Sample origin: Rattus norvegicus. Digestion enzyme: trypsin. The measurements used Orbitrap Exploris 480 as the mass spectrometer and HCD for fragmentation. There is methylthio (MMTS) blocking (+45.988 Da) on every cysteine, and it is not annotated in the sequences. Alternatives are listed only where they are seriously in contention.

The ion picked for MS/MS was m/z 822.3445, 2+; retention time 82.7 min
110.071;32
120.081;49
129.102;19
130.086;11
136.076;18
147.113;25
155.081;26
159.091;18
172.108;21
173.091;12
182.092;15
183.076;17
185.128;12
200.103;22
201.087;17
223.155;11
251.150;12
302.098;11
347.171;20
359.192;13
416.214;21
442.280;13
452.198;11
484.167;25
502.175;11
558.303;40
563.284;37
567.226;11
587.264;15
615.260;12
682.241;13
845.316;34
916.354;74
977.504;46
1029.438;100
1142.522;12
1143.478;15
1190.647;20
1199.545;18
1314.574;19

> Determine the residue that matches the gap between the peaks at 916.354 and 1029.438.
The separation is 113.084, consistent with leucine or isoleucine (L/I) at residue mass 113.084.

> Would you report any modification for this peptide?
The answer is no.

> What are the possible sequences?
EAEDGIIAYDDCGVK 0.90

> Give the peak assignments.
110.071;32 [?]
120.081;49 [?]
129.102;19 [y1-18]
130.086;11 [y1-17]
136.076;18 [imm(Y)]
147.113;25 [y1]
155.081;26 [?]
159.091;18 [?]
172.108;21 [?]
173.091;12 [a2]
182.092;15 [?]
183.076;17 [b2-18]
185.128;12 [internal IA]
200.103;22 [?]
201.087;17 [b2]
223.155;11 [?]
251.150;12 [?]
302.098;11 [internal EDG]
347.171;20 [?]
359.192;13 [?]
416.214;21 [?]
442.280;13 [?]
452.198;11 [y4]
484.167;25 [b5-18]
502.175;11 [b5]
558.303;40 [?]
563.284;37 [?]
567.226;11 [y5]
587.264;15 [a6]
615.260;12 [b6]
682.241;13 [?]
845.316;34 [y7]
916.354;74 [y8]
977.504;46 [?]
1029.438;100 [y9]
1142.522;12 [y10]
1143.478;15 [?]
1190.647;20 [?]
1199.545;18 [y11]
1314.574;19 [y12]